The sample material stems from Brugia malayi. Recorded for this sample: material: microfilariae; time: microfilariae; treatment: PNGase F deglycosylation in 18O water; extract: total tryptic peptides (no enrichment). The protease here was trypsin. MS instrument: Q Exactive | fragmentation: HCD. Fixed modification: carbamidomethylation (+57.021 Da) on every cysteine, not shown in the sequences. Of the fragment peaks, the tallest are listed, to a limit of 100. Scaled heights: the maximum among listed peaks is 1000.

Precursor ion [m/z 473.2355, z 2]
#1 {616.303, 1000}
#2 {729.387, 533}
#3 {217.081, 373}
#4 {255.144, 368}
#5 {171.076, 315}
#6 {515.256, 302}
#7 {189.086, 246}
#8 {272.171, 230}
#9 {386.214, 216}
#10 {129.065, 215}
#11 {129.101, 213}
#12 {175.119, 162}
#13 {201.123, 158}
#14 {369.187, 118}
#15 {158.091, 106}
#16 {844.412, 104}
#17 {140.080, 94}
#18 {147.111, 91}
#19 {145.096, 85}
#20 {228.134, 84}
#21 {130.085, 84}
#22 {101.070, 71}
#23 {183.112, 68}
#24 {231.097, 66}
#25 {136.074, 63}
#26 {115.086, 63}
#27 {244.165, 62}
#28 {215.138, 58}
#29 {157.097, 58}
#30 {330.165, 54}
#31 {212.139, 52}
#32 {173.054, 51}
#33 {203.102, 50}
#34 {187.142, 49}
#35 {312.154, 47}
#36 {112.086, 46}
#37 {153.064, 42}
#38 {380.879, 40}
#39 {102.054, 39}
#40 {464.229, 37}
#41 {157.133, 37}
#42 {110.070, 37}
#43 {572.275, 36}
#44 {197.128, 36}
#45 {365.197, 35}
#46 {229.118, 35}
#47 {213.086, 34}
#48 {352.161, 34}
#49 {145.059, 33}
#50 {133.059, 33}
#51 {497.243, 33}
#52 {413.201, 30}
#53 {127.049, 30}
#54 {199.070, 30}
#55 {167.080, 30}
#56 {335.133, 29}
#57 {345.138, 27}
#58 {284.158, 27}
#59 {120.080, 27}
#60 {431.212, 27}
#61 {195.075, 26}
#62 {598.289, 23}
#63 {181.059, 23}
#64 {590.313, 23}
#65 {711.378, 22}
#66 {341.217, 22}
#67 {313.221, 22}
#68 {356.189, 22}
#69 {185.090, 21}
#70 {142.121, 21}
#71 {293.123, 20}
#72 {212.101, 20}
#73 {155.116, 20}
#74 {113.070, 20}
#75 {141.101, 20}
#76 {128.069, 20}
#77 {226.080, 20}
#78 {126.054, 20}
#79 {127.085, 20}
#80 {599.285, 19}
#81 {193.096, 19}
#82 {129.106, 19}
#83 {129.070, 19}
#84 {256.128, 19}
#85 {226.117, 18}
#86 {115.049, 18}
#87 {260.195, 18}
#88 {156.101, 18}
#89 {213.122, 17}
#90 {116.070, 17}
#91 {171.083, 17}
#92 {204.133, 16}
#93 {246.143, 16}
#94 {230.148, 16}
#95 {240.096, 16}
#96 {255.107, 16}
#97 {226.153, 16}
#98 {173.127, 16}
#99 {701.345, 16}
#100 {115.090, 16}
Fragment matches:
* 616.303 = y5
* 729.387 = y6
* 217.081 = b2
* 255.144 = y2-NH3
* 515.256 = y4
* 189.086 = a2
* 272.171 = y2
* 386.214 = y3
* 175.119 = y1
* 201.123 = DI-CO internal
* 369.187 = y3-NH3
* 158.091 = y1-NH3
* 844.412 = y7
* 231.097 = TE internal
* 215.138 = IT internal
* 330.165 = b3
* 203.102 = TE-CO internal
* 187.142 = IT-CO internal
* 312.154 = b3-H2O
* 112.086 = imm(R-NH3)
* 102.054 = imm(E)
* 464.229 = p-H2O^2
* 197.128 = IT-H2O internal
* 365.197 = y6^2
* 229.118 = DI internal
* 213.086 = TE-H2O internal
* 497.243 = y4-H2O
* 413.201 = b4-H2O
* 199.070 = b2-H2O
* 345.138 = TEN internal
* 431.212 = b4
* 598.289 = y5-H2O
* 711.378 = y6-H2O
* 356.189 = y6-H2O^2
* 212.101 = NP internal
Candidate peptides: {"TDITENPR": "99%"}
PTMs: none
Calculated mass: 944.4563 Da
Precursor mass error: +0.1 ppm
Bond coverage: 7 of 7
Taxon: Brugia malayi